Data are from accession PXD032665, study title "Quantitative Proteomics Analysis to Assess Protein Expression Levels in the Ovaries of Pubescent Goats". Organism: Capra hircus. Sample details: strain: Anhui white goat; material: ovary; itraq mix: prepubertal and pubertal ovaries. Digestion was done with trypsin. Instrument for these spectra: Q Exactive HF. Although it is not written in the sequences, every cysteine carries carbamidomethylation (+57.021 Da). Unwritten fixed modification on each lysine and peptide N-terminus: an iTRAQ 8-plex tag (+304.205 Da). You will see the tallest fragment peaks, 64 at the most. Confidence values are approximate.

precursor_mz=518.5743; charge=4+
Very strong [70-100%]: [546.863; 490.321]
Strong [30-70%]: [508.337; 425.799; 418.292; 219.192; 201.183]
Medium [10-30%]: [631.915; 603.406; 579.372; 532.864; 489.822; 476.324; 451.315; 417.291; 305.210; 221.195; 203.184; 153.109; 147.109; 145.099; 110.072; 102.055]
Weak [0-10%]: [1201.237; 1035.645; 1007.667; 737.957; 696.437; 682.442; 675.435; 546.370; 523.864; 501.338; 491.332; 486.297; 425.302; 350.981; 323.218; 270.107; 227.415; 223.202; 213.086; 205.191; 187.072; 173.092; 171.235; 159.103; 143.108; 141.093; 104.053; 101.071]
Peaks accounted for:
490.321,b_3^2+
546.863,b_4^2+
508.337,y_2
425.799,b_2^2+
418.292,b_1
305.210,whole tag
102.055,immonium E
451.315,y_1
631.915,b_6^2+
579.372,y_3
603.406,b_5^2+
417.291,b_2-NH3^2+
696.437,b_7^2+
173.092,int TA
187.072,int GE
737.957,b_8-H2O^2+
675.435,int KEL
Rank 1: LKELIGETAGK, 99%
Formula: C72[13C]21H163N22[15N]3O26
Monoisotopic mass: 2070.2817 Da
Precursor error: -6.5 ppm
Bond coverage: 10 of 10
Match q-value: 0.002
Precursor neutral mass: 2070.268 Da